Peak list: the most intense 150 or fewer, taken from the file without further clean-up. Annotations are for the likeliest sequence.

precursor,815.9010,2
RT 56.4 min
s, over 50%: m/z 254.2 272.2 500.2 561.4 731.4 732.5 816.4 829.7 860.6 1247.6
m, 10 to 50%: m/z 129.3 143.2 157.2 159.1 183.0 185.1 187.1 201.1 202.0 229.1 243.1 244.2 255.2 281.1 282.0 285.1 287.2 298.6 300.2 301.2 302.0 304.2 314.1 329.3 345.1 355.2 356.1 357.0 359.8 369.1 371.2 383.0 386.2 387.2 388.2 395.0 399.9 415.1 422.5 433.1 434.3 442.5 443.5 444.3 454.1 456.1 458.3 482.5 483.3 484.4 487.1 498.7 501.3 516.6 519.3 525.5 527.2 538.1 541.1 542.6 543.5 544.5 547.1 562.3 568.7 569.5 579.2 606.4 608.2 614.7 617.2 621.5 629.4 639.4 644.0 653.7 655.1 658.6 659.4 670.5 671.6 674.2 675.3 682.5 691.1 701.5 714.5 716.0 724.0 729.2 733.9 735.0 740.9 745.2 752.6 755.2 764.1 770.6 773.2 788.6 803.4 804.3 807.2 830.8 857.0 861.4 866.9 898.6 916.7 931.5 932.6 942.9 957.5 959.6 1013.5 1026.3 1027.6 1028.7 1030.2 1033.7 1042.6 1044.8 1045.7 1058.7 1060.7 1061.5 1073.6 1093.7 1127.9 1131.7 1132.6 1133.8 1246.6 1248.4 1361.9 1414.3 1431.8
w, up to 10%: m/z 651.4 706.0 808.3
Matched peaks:
- 304.2: y2
- 561.4: y5
- 731.4: y7
- 860.6: y8
- 931.5: y9
- 1060.7: y10
- 1131.7: y11
- 1246.6: y12
- 716.0: y14++
- 201.1: b2
- 272.2: b3
- 500.2: b5
- 957.5: b10
- 157.2: y1-H2O
- 287.2: y2-NH3
- 254.2: b3-H2O
- 682.5: b7-H2O
- 807.2: precursor-H2O++
- 501.3: b5 iso1
- 562.3: y5 iso1
- 1132.6: y11 iso1
Plausible peptides:
1. LSAIDAEAEGLGAEER (almost certain, 99%)
Elemental formula: C67H111N19O28
Calculated mass: 1629.7846 Da
Explained intensity: 25%
Residues whose order the peaks leave open: L1-S2, G12-E14, E15-R16

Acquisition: organism=Methylorubrum extorquens PA1. enzyme=trypsin. MS/MS on Orbitrap Fusion, fragmentation by HCD. Expect fragment mass errors of up to 0.5 m/z.